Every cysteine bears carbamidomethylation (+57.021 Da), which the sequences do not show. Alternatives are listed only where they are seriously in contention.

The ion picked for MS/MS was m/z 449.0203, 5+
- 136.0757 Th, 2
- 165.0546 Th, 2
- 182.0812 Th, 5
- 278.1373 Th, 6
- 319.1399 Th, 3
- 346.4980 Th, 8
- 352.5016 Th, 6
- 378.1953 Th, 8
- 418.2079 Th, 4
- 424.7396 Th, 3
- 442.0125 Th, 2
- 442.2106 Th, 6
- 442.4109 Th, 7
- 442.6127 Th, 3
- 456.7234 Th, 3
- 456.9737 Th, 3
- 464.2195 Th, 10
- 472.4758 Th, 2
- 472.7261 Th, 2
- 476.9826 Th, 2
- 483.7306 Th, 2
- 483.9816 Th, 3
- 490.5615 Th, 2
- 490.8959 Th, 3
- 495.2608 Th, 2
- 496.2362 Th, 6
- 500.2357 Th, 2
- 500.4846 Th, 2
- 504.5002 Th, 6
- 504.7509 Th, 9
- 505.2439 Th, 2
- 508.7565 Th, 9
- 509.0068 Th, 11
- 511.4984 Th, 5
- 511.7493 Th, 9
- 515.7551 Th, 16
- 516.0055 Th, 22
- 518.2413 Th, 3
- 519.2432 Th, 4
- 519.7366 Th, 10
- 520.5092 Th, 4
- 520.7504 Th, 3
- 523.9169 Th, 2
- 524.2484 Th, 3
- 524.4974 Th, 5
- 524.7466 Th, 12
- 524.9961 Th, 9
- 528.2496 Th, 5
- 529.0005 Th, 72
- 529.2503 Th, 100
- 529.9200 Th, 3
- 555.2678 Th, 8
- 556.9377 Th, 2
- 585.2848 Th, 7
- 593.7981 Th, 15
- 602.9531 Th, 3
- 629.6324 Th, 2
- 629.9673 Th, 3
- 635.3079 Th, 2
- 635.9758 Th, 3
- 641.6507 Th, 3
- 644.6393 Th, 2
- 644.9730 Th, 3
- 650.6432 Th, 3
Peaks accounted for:
imm Y 136.08
y1 182.08
y4 2+ 278.14
y2 319.14
y9 3+ 352.50
y6 2+ 378.20
y3 418.21
y8 2+ 464.22
y13 3+ 495.26
b13 3+ 496.24
y9-H2O 2+ 519.24
y9-NH3 2+ 519.74
b9-H2O 2+ 520.75
y9 2+ 528.25
b14 3+ 529.92
y4 555.27
b10-NH3 2+ 585.28
b10 2+ 593.80
y16 3+ 629.63
y16 3+ 13C 629.97
b17 3+ 641.65
Likeliest peptide: KPENCEKTAKQGDTVHVHY [near certain]
Chemical formula: C95H149N29O32S | Calculated monoisotopic mass: 2240.0644 Da | From protein: peptidylprolyl isomerase (CHLRE_11g479050v5, A8J746) | Species: Chlamydomonas reinhardtii

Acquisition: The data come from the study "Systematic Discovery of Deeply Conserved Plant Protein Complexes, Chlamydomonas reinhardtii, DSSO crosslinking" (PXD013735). The biological material was derived from Chlamydomonas reinhardtii. Experimental condition: run type: fraction series; strain: UTEX 90; material: whole-cell native extract; treatment: DSSO crosslinking (0.5 mM, 1 hour); extract: size exclusion chromatography fraction of native extract; fraction: SEC fraction 14. Digestion of the proteins employed chymotrypsin. Mass spectrometer: Orbitrap Fusion Lumos. Fragmentation method: CID.